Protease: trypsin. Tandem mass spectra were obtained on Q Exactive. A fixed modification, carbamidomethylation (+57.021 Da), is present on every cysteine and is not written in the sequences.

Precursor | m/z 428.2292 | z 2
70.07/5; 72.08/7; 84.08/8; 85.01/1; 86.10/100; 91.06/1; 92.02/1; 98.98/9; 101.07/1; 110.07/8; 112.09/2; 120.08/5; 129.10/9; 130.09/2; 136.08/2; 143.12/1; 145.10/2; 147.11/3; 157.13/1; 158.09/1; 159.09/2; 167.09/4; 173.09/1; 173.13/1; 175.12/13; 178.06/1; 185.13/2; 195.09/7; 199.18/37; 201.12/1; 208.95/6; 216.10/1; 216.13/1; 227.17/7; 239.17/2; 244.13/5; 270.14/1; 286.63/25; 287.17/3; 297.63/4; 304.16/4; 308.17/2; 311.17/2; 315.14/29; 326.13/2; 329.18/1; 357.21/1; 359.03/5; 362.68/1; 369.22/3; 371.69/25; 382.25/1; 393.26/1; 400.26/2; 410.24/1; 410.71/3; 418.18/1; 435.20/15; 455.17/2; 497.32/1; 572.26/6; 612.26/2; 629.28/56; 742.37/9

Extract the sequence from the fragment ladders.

A precursor at m/z 428.2292 with charge 2+ means a neutral mass of 854.444 Da.

Stepping through the y ions from the C-terminus, beginning from water plus a proton (19.018):
y1 175.12: +156.10 = R
y2 304.16: +129.04 = E
y3 435.20: +131.04 = M
y4 572.26: +137.06 = H
y5 629.28: +57.02 = G
y6 742.37: +113.09 = L/I
From the last y ion up to MH+: 113.08 = L/I

Calculated mass 854.443 Da; matched peptide LLGHMER. The ladders do not distinguish L from I.

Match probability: 0.99
Fragment matches:
- 175.12: y1
- 304.16: y2
- 435.20: y3
- 572.26: y4
- 286.63: y4^2
- 629.28: y5
- 315.14: y5^2
- 742.37: y6
- 371.69: y6^2
- 227.17: b2
- 158.09: y1-NH3
- 418.18: y3-NH3
- 612.26: y5-NH3
- 362.68: y6-H2O^2
- 199.18: a2
- 167.09: internal GH-CO
- 195.09: internal GH
- 308.17: internal LGH
- 326.13: internal GHM
- 455.17: internal GHME
- 86.10: L/I immonium
- 110.07: H immonium
- 112.09: R-NH3 immonium